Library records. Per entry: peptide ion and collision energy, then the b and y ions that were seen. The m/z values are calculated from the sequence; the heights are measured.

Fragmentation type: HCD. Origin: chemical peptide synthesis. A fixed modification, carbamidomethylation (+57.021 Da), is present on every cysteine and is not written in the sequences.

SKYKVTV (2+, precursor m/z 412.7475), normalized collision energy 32
118.09:50 "y1"
216.13:59 "b2"
219.13:76 "y2"
254.15:1 "b4 2+"
303.68:5 "b5 2+"
318.20:10 "y3"
354.21:14 "b6 2+"
369.23:26 "y6 2+"
379.20:25 "b3"
446.30:31 "y4"
507.29:16 "b4"
606.36:18 "b5"
609.36:100 "y5"
707.41:16 "b6"
737.46:4 "y6"

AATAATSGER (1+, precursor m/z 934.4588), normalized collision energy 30
175.12:100 "y1"
244.13:18 "b3"
315.17:24 "b4"
361.18:14 "y3"
386.20:26 "b5"
487.25:18 "b6"

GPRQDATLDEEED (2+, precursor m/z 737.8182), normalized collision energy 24
134.04:16 "y1"
263.09:44 "y2"
311.18:5 "b3"
363.68:2 "b7 2+"
392.13:25 "y3"
420.22:3 "b8 2+"
439.24:5 "b4"
477.74:29 "b9 2+"
521.17:14 "y4"
542.26:49 "b10 2+"
554.27:16 "b5"
606.78:95 "b11 2+"
625.31:34 "b6"
636.20:19 "y5"
671.30:100 "b12 2+"
726.35:38 "b7"
749.28:12 "y6"
839.44:71 "b8"
850.33:8 "y7"
921.37:2 "y8"
954.46:47 "b9"
1083.51:48 "b10"
1164.45:1 "y10"
1212.55:57 "b11"
1341.59:1 "b12"

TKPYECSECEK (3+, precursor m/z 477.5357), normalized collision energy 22
147.11:5 "y1"
230.15:25 "b2"
276.16:3 "y2"
310.16:15 "b5 2+"
326.63:6 "y5 2+"
390.17:19 "b6 2+"
406.65:15 "y6 2+"
433.69:2 "b7 2+"
436.19:13 "y3"
490.27:4 "b4"
498.21:2 "b8 2+"
565.23:16 "y4"
601.23:100 "y9 2+"
619.31:11 "b5"
652.26:40 "y5"
665.28:9 "y10 2+"
779.34:3 "b6"
812.29:20 "y6"
866.37:3 "b7"
941.33:5 "y7"